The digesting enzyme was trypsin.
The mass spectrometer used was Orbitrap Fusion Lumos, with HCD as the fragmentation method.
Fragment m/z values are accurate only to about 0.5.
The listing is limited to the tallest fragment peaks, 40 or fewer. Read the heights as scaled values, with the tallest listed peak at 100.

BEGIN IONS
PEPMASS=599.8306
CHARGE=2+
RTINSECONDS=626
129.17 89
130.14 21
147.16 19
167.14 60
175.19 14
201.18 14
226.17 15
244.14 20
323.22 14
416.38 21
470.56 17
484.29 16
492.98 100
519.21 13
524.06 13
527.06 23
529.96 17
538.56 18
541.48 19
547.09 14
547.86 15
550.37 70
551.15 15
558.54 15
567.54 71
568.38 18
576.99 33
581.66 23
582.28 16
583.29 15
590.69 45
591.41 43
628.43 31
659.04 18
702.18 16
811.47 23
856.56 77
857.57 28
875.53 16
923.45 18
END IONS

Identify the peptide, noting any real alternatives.
- VDKGGNPDKIR (99%)

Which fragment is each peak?
y1 at 175.19, y3 at 416.38, y5 at 628.43, y8 at 856.56, y9^2+ at 492.98, y10^2+ at 550.37, precursor-H2O^2+ at 590.69, y8 M+1 at 857.57